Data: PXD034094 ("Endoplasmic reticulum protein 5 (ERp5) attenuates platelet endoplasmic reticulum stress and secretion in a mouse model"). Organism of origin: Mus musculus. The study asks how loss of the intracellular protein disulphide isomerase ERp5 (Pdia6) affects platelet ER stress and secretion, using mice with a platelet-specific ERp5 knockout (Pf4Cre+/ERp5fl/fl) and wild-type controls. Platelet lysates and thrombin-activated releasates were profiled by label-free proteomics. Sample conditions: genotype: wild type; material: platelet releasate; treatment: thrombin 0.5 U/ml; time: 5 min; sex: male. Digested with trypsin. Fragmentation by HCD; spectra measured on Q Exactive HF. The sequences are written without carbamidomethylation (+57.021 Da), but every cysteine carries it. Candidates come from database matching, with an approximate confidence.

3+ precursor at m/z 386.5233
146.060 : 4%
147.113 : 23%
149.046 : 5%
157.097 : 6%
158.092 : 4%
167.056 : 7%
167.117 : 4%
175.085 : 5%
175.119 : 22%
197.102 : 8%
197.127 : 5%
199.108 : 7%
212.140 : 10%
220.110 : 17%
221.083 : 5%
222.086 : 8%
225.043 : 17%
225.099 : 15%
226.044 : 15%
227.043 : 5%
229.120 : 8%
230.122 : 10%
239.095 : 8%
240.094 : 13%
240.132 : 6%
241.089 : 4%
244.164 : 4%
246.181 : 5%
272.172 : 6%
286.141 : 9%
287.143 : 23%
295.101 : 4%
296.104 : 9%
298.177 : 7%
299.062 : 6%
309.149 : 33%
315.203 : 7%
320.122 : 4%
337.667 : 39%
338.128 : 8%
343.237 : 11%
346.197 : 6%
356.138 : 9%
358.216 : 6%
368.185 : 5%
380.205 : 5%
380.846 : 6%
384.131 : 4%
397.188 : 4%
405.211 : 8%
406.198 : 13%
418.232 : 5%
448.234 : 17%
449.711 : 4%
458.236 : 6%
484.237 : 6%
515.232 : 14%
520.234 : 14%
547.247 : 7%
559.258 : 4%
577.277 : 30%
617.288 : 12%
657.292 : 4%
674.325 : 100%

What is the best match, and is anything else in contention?
KMSHPECIR (confident)

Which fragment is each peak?
| m/z | ion |
|---|---|
| 674.325 | y5 |
| 337.667 | y5++ |
| 577.277 | y4 |
| 175.119 | y1 |
| 448.234 | y3 |
| 515.232 | y8++ |
| 406.198 | y6++ |
| 356.138 | internal-MSH |
| 338.128 | internal-MSH-H2O |
| 484.237 | b4 |
| 380.846 | prec-NH3+++ |
| 559.258 | y4-H2O |
| 449.711 | y7++ |
| 397.188 | y6-H2O++ |
| 657.292 | y5-NH3 |
| 158.092 | y1-NH3 |

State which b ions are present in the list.
b4.

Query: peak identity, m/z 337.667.
The identity of the m/z 337.667 peak is y5++: the last 5 residues (PECIR), charge 2+.

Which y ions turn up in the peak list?
y1, y3, y4, y5, y6, y7 and y8.